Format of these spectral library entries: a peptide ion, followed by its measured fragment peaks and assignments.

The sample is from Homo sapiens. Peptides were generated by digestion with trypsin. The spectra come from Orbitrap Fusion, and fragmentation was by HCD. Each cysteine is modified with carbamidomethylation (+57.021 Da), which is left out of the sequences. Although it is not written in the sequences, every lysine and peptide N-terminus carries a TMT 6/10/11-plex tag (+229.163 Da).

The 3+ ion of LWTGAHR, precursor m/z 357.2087
110.071 (43) = immonium H
112.087 (4) = immonium R-NH3
116.070 (4)
132.081 (6)
155.093 (5)
156.076 (5)
156.592 (20) = y2++
157.108 (3) = y1-H2O
158.092 (10) = y1-NH3
159.092 (72) = immonium W
170.060 (7)
173.460 (8)
175.119 (68) = y1
176.160 (4)
187.087 (6)
192.111 (8) = y3++
197.128 (8)
198.091 (4)
209.103 (7) = int(AH)
220.622 (6) = y4++
230.170 (91) = tag ion
247.196 (4)
248.114 (9)
251.173 (58)
252.145 (11)
266.124 (11) = int(GAH)
277.141 (6)
278.125 (5)
279.186 (3)
283.151 (4)
287.007 (4)
294.167 (4) = y2-H2O
295.151 (17) = y2-NH3
312.178 (31) = y2
315.259 (52) = a1
342.271 (3)
343.254 (100) = b1
360.281 (5)
366.188 (5) = y3-NH3
376.275 (11)
380.205 (5)
383.215 (24) = y3
388.172 (4)
400.275 (14)
405.200 (6)
412.274 (4)
423.209 (9) = y4-NH3
440.236 (81) = y4
455.316 (4)
457.298 (5)
461.775 (6)
473.327 (11)
483.312 (27)
491.302 (4)
497.258 (4)
501.334 (12) = a2
523.273 (5) = y5-H2O
524.257 (3) = y5-NH3
529.333 (26) = b2
541.284 (25) = y5
611.372 (5)
630.383 (6) = b3
687.403 (4) = b4
765.411 (5)
Confidence: almost certain

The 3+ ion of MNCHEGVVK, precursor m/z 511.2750
102.055 (3) = immonium E
110.071 (67) = immonium H
116.017 (2)
133.043 (4) = immonium C(cam)
173.459 (4)
187.071 (2) = int(EG)
230.170 (18) = tag ion
248.181 (7)
267.109 (3) = int(HE)
318.659 (3)
327.173 (3)
341.170 (7)
361.211 (5) = b1
364.164 (8)
372.177 (4)
372.678 (94)
373.218 (2)
376.275 (54) = y1
386.675 (36) = b4++
408.771 (4)
422.769 (7)
437.199 (17)
442.743 (3)
447.258 (2) = a2
447.312 (4)
449.272 (4) = y6++
450.696 (2)
451.197 (46) = b5++
471.295 (2)
474.341 (2)
475.255 (21) = b2
475.344 (70) = y2
479.207 (2)
479.707 (55) = b6++
479.808 (3)
491.808 (2)
492.280 (7)
505.272 (12) = precursor-H2O+++
506.236 (3)
513.803 (3)
515.244 (19)
529.242 (11) = b7++
544.276 (10)
558.334 (2)
561.356 (6)
571.324 (4)
574.413 (19) = y3
580.330 (3)
607.290 (27) = a3
609.287 (2)
630.432 (5)
631.435 (100) = y4
634.281 (3)
635.285 (72) = b3
687.341 (3)
687.407 (3)
687.848 (7)
689.351 (6)
690.404 (2)
742.467 (10) = y5-H2O
744.348 (5) = a4
747.421 (6)
760.478 (41) = y5
772.344 (14) = b4
Confidence: almost certain

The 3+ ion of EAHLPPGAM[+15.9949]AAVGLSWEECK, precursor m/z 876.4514
173.453 (7)
173.462 (15)
230.170 (19) = tag ion
284.157 (6) = b3++
343.254 (14)
376.276 (18) = y1
386.214 (23)
389.226 (8) = b5++
430.249 (10) = b2
456.339 (9)
470.206 (6) = int(PPGAM[+15.9949])
473.328 (5)
501.782 (16) = b8++
536.307 (16) = y2
539.313 (9) = a3
541.245 (8) = int(PPGAM[+15.9949]A)
543.302 (8)
567.309 (59) = b3
575.301 (26) = b9++
578.818 (8)
584.287 (5)
596.821 (10)
610.819 (50) = b10++
612.282 (12)
614.338 (9)
614.840 (10)
632.341 (6)
646.337 (41) = b11++
652.400 (10) = a4
665.350 (31) = y3
680.394 (100) = b4
682.390 (5)
692.384 (6)
695.873 (13) = b12++
711.350 (6)
724.382 (20) = b13++
777.448 (5) = b5
794.391 (37) = y4
796.431 (11)
800.473 (16)
823.479 (11)
828.428 (9)
867.492 (6)
871.791 (10)
942.480 (11) = y16-CH4SO++
952.523 (17)
974.480 (10) = y16++
980.471 (32) = y5
986.534 (6)
1067.502 (45) = y6
1154.628 (6)
1180.588 (16) = y7
1237.610 (55) = y8
1267.721 (8)
1296.654 (13)
1336.678 (20) = y9
1366.781 (15)
1407.719 (9) = y10
1409.737 (12)
1478.749 (5) = y11
1479.762 (6) = y11 isotope
1594.863 (10)
1595.868 (12)
1597.871 (12)
Confidence: almost certain

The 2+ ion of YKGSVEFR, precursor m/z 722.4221
110.071 (3)
143.301 (3)
155.126 (4)
156.123 (6)
157.133 (5)
173.150 (3)
173.455 (14)
173.464 (6)
175.119 (34) = y1
230.170 (37) = tag ion
248.181 (8)
305.162 (5) = y2-NH3
318.148 (3)
322.187 (92) = y2
365.239 (4) = a1
376.276 (5)
393.235 (6) = b1
447.775 (4) = b4++
483.312 (3)
497.311 (4) = b5++
544.328 (7)
547.837 (3)
561.833 (17) = b6++
635.365 (11) = b7++
643.402 (8)
643.865 (5)
644.368 (18)
645.363 (6)
672.935 (14)
689.891 (62)
691.906 (4)
692.407 (27)
694.354 (9) = y6
700.929 (3)
701.412 (7)
705.403 (4)
707.417 (5)
713.416 (23) = precursor-H2O++
713.911 (100) = precursor-NH3++
750.492 (8) = b2
802.489 (16)
807.512 (3) = b3
894.548 (5) = b4
901.558 (4)
965.615 (6) = a5
993.614 (10) = b5
1051.612 (10) = y7
1094.664 (15) = a6
1121.655 (7)
1122.656 (78) = b6
1214.671 (14)
1221.639 (5)
1223.654 (5)
1228.685 (3)
1229.688 (4)
1241.730 (7)
1268.697 (9)
1269.708 (21)
1271.696 (18)
1285.713 (33)
1286.714 (76)
1287.715 (81)
1288.720 (87)
1289.721 (99)
Confidence: almost certain